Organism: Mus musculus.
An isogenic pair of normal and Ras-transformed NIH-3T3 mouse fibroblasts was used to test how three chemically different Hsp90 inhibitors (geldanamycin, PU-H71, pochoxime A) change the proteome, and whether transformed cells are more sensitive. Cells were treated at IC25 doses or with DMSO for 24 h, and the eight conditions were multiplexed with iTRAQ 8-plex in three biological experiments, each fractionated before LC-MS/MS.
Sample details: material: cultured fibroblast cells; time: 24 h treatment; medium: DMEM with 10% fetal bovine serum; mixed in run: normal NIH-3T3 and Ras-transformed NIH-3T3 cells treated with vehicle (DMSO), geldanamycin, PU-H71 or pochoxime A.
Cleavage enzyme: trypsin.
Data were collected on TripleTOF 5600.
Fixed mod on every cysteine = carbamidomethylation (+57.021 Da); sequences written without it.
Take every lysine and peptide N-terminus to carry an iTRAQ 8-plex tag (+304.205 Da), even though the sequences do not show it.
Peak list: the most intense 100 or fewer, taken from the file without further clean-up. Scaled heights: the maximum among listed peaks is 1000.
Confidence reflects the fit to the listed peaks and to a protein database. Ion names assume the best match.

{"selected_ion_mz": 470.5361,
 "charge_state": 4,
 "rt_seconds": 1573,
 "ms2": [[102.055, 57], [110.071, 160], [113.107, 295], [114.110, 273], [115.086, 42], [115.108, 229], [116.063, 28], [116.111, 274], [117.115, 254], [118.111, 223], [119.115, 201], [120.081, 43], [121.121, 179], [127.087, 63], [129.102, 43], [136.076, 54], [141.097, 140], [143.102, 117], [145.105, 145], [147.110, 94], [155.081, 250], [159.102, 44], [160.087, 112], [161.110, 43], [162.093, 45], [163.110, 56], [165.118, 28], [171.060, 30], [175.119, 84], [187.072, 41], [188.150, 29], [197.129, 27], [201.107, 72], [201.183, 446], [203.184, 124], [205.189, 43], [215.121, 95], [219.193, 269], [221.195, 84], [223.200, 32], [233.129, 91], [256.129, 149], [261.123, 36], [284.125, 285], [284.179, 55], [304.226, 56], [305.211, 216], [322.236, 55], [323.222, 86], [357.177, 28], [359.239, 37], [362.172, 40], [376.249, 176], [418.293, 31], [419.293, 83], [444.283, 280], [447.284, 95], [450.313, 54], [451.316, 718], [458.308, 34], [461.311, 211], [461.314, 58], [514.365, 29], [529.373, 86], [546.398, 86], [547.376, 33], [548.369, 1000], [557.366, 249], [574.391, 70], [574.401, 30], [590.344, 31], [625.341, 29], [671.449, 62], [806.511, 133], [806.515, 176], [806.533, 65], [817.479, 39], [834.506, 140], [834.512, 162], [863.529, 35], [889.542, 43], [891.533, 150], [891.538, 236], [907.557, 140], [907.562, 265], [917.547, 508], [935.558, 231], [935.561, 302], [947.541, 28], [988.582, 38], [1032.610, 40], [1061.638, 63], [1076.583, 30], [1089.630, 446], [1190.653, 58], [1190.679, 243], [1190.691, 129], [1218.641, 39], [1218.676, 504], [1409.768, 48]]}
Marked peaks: y1 +K 451.316, y2 +P 548.369, b1 +R 461.314, b2 +I 574.401, b3 +P 671.449, b4 +Y 834.512, b5 +T 935.561, b6 +P 1032.610, b7 +G 1089.630, b8 +E 1218.676, y8-H2O 1190.679, b2-NH3 557.366, b4-NH3 817.479, b5-H2O 917.547, a2 546.398, a4 806.515, a5 907.562, a7 1061.638, internal TPG 256.129, internal PGE 284.125, internal PYT 362.172, E immonium 102.055, Y immonium 136.076, tag ion 305.211, reporter 113.107, reporter 114.110, reporter 115.108, reporter 116.111, reporter 117.115, reporter 118.111, reporter 119.115, reporter 121.121
Ranking:
1. RIPYTPGEIPK (99%)
PTMs: only the fixed ones
Formula: C73[13C]14H143N21[15N]2O22
Mass error: -1.9 ppm
Share of listed intensity explained: 56%
Bonds covered: 10 of 10
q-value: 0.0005
Measured neutral mass: 1878.115 Da
Stretches of unproven order: none